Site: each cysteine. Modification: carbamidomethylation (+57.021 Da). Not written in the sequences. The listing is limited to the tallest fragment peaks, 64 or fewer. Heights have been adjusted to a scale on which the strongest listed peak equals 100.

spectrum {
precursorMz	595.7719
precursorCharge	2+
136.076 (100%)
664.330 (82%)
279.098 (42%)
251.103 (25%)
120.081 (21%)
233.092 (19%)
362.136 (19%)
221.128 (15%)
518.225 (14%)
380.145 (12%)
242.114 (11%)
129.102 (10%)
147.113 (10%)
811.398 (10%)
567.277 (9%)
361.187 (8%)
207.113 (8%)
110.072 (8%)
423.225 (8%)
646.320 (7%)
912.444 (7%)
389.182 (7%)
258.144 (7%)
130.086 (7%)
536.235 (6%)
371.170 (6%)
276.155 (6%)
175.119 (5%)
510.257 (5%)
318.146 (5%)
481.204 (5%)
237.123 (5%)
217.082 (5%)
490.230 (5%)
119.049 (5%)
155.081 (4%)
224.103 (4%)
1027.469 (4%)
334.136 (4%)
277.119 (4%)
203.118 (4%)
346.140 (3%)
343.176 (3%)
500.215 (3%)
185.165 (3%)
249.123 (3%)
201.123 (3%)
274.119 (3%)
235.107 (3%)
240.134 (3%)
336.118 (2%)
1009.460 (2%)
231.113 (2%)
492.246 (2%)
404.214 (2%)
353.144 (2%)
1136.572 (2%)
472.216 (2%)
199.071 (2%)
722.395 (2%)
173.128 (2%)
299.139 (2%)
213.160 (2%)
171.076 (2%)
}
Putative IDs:
1. YDTFPGSFEK | 99%
Mods: none
Chemical formula: C56H75N11O18
Mass error: +0.1 ppm
Intensity explained: 79%
Neutral mass: 1189.529 Da
Residues the ladder does not order: none
Marked peaks: 136.076 = Y immonium, 664.330 = y6, 279.098 = b2, 251.103 = a2, 120.081 = F immonium, 362.136 = b3-H2O, 221.128 = int. TF-CO, 518.225 = int. PGSFE, 380.145 = b3, 242.114 = int. PGS, 129.102 = y1-H2O, 147.113 = y1, 811.398 = y7, 567.277 = y5, 207.113 = int. SF-CO, 423.225 = y3, 646.320 = y6-H2O, 912.444 = y8, 389.182 = int. FPGS, 258.144 = y2-H2O, 130.086 = y1-NH3, 276.155 = y2, 510.257 = y4, 217.082 = int. DT, 155.081 = int. PG, 224.103 = int. PGS-H2O, 1027.469 = y9, 277.119 = int. FE, 249.123 = int. TF, 235.107 = int. SF, 1009.460 = y9-H2O, 231.113 = int. TF-H2O, 492.246 = y4-H2O, 199.071 = int. DT-H2O

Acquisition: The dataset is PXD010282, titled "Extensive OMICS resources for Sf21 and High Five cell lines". Species listed for the study: Spodoptera frugiperda and Trichoplusia ni. The sample: strain: Sf21; material: cells; extract: tryptic peptides, high pH reversed-phase prefractionated; method: MaxQuant Andromeda peak list, HCD FTMS. The protease here was trypsin. Multiply charged fragments may be listed at their singly charged m/z, since the data were charge-deconvoluted.